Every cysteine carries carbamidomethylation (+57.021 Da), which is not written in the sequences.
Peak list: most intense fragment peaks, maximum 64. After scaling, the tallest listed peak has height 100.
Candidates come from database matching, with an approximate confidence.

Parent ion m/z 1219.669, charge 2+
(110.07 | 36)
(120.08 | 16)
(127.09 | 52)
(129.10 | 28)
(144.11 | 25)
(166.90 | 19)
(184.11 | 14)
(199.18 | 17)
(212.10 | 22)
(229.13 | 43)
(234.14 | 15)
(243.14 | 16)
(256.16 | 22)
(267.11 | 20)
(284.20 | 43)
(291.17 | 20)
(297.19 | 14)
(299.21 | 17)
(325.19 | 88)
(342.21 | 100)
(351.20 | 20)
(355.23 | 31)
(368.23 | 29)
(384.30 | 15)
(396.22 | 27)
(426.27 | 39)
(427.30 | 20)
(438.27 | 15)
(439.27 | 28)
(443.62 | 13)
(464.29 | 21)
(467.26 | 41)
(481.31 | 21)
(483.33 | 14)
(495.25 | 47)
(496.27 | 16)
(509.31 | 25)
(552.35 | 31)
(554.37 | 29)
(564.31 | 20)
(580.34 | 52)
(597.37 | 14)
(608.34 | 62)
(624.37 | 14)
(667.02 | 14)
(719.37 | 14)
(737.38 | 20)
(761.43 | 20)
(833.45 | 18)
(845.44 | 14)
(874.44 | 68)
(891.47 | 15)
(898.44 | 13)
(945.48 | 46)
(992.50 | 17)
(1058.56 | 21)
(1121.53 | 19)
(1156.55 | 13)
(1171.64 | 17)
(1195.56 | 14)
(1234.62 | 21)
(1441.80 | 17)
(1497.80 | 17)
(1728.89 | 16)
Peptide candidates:
1. K[Carbamyl]GLIAAICAGPTALLAHEIGFGSK (low, 55%)
2. [Carbamyl]-KGLIAAICAGPTALLAHEIGFGSK (low, 40%)
Same sequence; the site is what is uncertain.
Protein match: Parkinson disease protein 7 (PARK7, Q99497)
Species: Homo sapiens
Ions assigned (best match):
y2: 234.14
y3: 291.17
y5: 495.25
y6: 608.34
y7: 737.38
y8: 874.44
y9: 945.48
y10: 1058.56
y11: 1171.64
y15: 1497.80
b2: 229.13
b3: 342.21
b6: 597.37
y1-H2O: 129.10
y7-H2O: 719.37
b2-NH3: 212.10
b3-NH3: 325.19
b4-NH3: 438.27
b5-NH3: 509.31
b6-NH3: 580.34
a1: 144.11
IAA internal: 256.16
HE internal: 267.11
GLI internal: 284.20
GLIA internal: 355.23
imm(H): 110.07
imm(F): 120.08

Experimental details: Origin (species): Homo sapiens. The sample: clinical group: histologically normal; time: adult; material: CD4+ T cells; extract: SDS-PAGE gel protein fractionation; method: gel fractionation, LTQ Orbitrap Velos; fraction: 14. Digested with trypsin. These are HCD spectra.